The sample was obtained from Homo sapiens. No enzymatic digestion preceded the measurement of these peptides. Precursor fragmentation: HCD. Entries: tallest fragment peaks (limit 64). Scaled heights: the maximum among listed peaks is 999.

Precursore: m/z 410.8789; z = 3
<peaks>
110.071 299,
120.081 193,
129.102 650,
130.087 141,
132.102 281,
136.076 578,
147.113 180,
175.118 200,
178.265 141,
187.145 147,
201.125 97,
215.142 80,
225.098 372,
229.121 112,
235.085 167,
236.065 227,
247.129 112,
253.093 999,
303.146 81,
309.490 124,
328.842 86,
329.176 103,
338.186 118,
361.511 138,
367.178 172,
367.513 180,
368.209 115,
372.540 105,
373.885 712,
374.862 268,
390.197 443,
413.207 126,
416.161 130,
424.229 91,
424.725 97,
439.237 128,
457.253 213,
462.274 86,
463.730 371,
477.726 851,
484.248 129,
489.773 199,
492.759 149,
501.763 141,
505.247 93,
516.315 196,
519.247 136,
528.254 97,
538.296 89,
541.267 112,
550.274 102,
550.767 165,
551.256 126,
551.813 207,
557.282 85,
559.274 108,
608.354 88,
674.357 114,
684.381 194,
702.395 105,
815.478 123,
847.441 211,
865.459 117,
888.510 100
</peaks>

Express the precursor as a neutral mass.
Take the m/z, subtract 1.00728, multiply what remains by 3, and you get 1229.615 Da.

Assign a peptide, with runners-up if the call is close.
DHYGNKRLDL
Match probability: 99%
Other candidates: -

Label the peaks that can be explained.
110.07 immonium H
132.10 y1
136.08 immonium Y
225.10 a2
229.12 y2-H2O
235.09 b2-H2O
247.13 y2
253.09 b2
372.54 y9 3+
416.16 b3
484.25 b8-NH3 2+
489.77 y8 2+
492.76 b8 2+
516.32 y4
541.27 b9-H2O 2+
550.27 b9 2+
815.48 y7